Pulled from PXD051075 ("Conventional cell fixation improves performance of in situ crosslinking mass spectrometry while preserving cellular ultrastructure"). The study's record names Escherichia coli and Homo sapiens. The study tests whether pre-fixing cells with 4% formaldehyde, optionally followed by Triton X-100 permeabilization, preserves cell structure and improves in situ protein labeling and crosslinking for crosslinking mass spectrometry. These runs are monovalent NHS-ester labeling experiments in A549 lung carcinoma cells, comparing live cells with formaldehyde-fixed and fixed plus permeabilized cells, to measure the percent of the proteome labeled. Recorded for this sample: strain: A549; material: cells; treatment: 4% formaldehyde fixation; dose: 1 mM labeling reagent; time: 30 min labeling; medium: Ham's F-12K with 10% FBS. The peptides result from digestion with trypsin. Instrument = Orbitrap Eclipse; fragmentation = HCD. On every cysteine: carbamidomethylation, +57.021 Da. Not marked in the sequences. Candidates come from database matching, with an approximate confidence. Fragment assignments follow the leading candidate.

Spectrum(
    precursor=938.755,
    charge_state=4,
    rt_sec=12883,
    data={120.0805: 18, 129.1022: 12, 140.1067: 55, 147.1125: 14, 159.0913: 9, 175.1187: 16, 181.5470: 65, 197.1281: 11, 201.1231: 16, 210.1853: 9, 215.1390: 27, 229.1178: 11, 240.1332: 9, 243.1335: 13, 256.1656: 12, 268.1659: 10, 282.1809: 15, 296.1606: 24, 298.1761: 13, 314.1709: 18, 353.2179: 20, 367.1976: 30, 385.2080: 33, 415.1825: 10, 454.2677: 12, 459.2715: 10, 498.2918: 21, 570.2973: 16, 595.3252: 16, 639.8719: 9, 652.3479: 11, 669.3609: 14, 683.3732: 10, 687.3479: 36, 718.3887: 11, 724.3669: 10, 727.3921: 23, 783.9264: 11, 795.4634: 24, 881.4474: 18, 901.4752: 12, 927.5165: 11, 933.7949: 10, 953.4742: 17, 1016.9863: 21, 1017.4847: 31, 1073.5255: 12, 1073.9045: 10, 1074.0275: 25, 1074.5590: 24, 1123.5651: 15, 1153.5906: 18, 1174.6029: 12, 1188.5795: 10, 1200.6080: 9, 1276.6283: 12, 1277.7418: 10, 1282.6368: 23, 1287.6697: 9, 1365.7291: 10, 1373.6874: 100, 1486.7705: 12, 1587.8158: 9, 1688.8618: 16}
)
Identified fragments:
147.1125	y1
1276.6283	y11
1373.6874	y12
687.3479	y12++
1486.7705	y13
1587.8158	y14
1688.8618	y15
901.4752	y16++
243.1335	b2
314.1709	b3
385.2080	b4
498.2918	b5
129.1022	y1-H2O
296.1606	b3-H2O
367.1976	b4-H2O
215.1390	a2
256.1656	internal-LAA
282.1809	internal-ALP
298.1761	internal-LPS
353.2179	internal-PK(+56.03)A
454.2677	internal-PK(+56.03)AT
120.0805	immonium F
Ranking:
#1 ELAALPK(+56.03)ATILDLSCNK(+56.03)LTTLPSDFCGLTHLVK, very weak